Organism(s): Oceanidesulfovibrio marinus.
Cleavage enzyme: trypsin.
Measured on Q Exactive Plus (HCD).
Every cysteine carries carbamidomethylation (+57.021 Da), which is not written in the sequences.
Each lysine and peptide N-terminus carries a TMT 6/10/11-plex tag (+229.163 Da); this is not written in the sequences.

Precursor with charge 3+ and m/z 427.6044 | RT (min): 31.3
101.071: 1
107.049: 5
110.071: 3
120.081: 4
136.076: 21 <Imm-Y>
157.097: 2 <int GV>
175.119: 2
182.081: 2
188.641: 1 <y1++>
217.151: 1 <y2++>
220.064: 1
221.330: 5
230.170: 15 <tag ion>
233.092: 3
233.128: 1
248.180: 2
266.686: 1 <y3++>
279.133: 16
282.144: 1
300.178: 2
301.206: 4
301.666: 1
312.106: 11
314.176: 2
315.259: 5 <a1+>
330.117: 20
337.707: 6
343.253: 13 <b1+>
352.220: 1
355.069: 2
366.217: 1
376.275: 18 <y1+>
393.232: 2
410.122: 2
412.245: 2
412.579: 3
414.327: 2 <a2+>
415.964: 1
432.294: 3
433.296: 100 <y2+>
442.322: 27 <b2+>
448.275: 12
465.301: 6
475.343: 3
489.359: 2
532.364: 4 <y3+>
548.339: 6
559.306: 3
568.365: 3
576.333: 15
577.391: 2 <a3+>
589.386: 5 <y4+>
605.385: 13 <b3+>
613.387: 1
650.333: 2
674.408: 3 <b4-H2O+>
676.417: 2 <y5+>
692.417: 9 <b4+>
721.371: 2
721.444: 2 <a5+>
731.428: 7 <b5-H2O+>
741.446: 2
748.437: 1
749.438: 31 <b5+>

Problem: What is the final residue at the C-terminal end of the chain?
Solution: It is lysine (K).

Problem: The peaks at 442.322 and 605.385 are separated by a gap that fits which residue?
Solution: That is a gap of 163.063, so it matches tyrosine (Y) (residue mass 163.063).

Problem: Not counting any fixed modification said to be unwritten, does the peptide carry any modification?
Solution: No, none to report.

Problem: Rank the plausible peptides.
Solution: IVYSGVGK
Confidence: high

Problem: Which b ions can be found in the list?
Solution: b1, b2, b3, b4 and b5.

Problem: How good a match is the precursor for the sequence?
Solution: Compared with the calculated m/z (427.6041), the error amounts to +0.6 ppm.